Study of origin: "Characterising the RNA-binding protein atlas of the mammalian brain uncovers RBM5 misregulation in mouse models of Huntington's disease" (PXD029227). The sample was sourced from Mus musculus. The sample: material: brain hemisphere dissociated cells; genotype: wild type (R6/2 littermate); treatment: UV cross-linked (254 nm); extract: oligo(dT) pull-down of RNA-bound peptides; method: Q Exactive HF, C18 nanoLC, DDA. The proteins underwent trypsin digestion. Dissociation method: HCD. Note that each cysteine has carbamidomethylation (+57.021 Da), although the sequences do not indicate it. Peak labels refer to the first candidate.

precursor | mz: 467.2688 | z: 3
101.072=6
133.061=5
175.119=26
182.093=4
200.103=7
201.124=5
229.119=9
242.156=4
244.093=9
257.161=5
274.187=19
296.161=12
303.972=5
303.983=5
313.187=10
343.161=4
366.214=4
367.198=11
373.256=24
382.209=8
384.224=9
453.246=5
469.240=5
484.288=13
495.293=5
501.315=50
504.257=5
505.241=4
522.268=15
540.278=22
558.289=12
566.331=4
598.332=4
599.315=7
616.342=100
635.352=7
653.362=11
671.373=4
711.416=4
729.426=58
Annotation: 175.119 y1 +R | 274.187 y2 +V | 373.256 y3 +V | 501.315 y4 +Q | 616.342 y5 +D | 729.426 y6 +L | 200.103 b2 +QA | 313.187 b3 +L | 384.224 b4 +A | 558.289 b6 +SS | 671.373 b7 +I | 257.161 y2-NH3 | 484.288 y4-NH3 | 598.332 y5-H2O | 599.315 y5-NH3 | 711.416 y6-H2O | 182.093 b2-H2O | 296.161 b3-NH3 | 366.214 b4-H2O | 367.198 b4-NH3 | 453.246 b5-H2O | 540.278 b6-H2O | 653.362 b7-H2O | 101.072 a1 | 201.124 int. SI | 229.119 int. LD | 244.093 int. DQ | 343.161 int. DQV
Rank 1: QALASSILDQVVR
Confidence: confident
PTMs: none
Chemical formula: C60H106N18O20
Calculated mass: 1398.7831 Da
Bond coverage: 10 of 12
Taxon: Mus musculus
Order taken from the database: Q1-A2